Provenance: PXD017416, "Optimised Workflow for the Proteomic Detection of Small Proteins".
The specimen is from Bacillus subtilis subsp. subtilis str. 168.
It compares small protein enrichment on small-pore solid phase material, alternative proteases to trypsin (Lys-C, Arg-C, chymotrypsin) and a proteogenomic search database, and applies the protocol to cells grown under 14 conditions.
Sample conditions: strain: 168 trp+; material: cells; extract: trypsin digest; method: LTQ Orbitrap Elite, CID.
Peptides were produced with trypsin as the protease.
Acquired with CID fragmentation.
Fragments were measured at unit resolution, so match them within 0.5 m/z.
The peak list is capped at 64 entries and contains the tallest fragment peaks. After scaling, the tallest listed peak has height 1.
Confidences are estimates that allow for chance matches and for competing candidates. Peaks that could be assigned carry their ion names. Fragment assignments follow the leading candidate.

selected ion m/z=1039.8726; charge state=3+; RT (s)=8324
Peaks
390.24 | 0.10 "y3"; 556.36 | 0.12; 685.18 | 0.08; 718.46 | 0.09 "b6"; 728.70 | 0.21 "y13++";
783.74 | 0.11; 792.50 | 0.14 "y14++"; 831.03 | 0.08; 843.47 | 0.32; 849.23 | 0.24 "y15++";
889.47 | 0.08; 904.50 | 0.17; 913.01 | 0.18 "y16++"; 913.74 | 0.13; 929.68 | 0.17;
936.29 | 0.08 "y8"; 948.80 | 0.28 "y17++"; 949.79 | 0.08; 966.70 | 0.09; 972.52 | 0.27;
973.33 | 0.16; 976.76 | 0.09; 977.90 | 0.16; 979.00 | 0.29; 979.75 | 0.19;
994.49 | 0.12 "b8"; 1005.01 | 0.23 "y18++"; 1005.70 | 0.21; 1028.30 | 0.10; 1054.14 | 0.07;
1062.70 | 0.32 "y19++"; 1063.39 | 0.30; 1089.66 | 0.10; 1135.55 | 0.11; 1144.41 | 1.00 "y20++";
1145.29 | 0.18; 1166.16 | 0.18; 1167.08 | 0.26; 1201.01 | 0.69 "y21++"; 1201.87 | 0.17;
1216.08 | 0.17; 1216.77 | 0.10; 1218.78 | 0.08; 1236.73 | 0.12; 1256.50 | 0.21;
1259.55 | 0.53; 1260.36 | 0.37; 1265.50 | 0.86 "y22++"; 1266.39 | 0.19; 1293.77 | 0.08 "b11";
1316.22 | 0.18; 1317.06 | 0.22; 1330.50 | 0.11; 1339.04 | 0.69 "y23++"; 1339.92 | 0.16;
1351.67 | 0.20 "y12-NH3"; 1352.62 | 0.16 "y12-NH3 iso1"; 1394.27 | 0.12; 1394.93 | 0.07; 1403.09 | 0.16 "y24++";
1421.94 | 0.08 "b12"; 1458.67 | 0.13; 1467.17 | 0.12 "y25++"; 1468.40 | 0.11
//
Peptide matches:
- ALEQFELYDLAQIQSPVHVFNGLDDKK, confident
Modified residues: none
Precursor mass error: +4.5 ppm
Share of listed intensity explained: 46%
Bonds covered: 15 of 26
Protein match: Surfactin synthase thioesterase subunit (srfAD, Q08788)
Residues: 166-192
Taxon: Bacillus subtilis
Precursor neutral mass: 3116.596 Da
Residues whose order the peaks leave open: A1-L2, S15-V19, F20-D24, D25-K27